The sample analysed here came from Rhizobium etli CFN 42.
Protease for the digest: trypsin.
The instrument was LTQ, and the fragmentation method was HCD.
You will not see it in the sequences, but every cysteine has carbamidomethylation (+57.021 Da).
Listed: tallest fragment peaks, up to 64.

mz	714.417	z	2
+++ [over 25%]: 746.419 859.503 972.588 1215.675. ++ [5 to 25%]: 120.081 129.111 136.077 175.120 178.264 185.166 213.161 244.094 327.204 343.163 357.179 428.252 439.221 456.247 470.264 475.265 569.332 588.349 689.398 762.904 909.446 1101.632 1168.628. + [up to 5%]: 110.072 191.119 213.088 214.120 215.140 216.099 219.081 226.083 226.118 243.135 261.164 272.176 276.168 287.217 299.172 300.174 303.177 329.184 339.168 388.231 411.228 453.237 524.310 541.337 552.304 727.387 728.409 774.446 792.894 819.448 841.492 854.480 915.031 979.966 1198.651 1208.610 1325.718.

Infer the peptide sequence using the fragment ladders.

The neutral mass of the precursor (m/z 714.417, 2+) is 1426.819 Da.

y ladder as read from the C-terminus, with water plus a proton (19.018) as the base:
y1 175.120: +156.102 = R
y3 388.231: +213.111 = a gap that could be G + R, or N + V
y4 475.265: +87.034 = S
y5 588.349: +113.084 = L/I
y6 689.398: +101.049 = T
y7 746.419: +57.021 = G
y8 859.503: +113.084 = L/I
y9 972.588: +113.085 = L/I
y10 1101.632: +129.044 = E
y11 1215.675: +114.043 = N
Subtract the last y ion from the whole peptide (MH+): 212.15 = a gap that could be L/I + V

Beginning at a proton (1.007), read the b ions from the N-terminus:
b2 213.161: +212.154 = a gap that could be L/I + V
b3 327.204: +114.043 = N
b4 456.247: +129.043 = E
b5 569.332: +113.085 = L/I

Sequence with mass gaps: <gap 212.154>NELLGTLS<gap 213.111>R. Each L may be isoleucine.

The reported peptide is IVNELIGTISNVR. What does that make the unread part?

212.154 Da is IV, whose residues add up to 212.152.
213.111 Da is NV, whose residues add up to 213.111.
Peptide mass: 1426.814 Da (calculated).

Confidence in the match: secure
Peaks accounted for:
746.419: y7
859.503: y8
972.588: y9
1215.675: y11
456.247: b4
357.179: internal NEL
185.166: a2
244.094: internal NE
175.120: y1
1101.632: y10
689.398: y6
475.265: y4
327.204: b3
569.332: b5
213.161: b2
470.264: internal NELI
588.349: y5
343.163: internal VNE
439.221: b4-NH3
428.252: a4
541.337: a5
226.083: internal NE-H2O
216.099: internal NE-CO
728.409: y7-H2O
841.492: y8-H2O
214.120: internal VN
339.168: internal NEL-H2O
552.304: b5-NH3
243.135: internal EL
215.140: internal TI
1198.651: y11-NH3
388.231: y3